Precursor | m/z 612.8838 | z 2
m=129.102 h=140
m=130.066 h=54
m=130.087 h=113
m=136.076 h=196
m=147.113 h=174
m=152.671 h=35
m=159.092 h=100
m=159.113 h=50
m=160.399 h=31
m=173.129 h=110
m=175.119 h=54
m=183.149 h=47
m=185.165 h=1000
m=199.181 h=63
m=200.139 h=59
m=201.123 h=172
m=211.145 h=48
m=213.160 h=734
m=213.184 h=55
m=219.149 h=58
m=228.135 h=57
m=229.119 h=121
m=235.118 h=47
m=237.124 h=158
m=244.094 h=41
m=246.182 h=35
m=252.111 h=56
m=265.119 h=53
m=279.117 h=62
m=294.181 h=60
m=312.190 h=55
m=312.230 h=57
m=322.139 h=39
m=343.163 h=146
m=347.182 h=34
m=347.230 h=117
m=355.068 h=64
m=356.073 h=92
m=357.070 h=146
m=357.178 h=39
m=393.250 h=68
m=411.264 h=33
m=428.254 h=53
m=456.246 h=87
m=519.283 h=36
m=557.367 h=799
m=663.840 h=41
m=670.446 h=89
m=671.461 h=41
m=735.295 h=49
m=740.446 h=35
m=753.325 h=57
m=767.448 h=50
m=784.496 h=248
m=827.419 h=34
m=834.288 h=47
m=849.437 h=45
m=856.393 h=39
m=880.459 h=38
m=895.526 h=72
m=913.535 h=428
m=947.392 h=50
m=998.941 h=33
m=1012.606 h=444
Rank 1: VLVENIPLTVK, 99%
Modified residues: none | Molecular formula: C57H101N13O16 | Precursor mass error: +3.4 ppm | Explained intensity: 72% | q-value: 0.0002 | Stretches of unproven order: V1-L2, P7-L8
Peak assignments: 185.165: a2, 557.367: y5, 213.160: b2, 1012.606: y9, 913.535: y8, 784.496: y7, 147.113: y1, 201.123: int. TV, 343.163: int. VEN, 129.102: y1-H2O, 229.119: int. VE, 347.230: y3, 130.087: y1-NH3, 173.129: int. TV-CO, 670.446: y6, 456.246: int. LVEN, 895.526: y8-H2O, 294.181: int. PLT-H2O, 200.139: int. NI-CO, 228.135: int. NI, 312.230: b3, 312.190: int. PLT, 211.145: int. IP, 183.149: int. IP-CO, 244.094: int. EN, 357.178: int. ENI, 246.182: y2, 411.264: int. PLTV

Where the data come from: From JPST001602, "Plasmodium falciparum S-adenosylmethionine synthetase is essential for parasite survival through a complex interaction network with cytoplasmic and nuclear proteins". Recorded for this sample: organism: Plasmodium falciparum; strain: NF54; extract: streptavidin pull-down of biotinylated proteins; method: nanoLC-MS/MS Orbitrap Exploris 480 DDA positive mode. Digest: trypsin. Fragmented using HCD.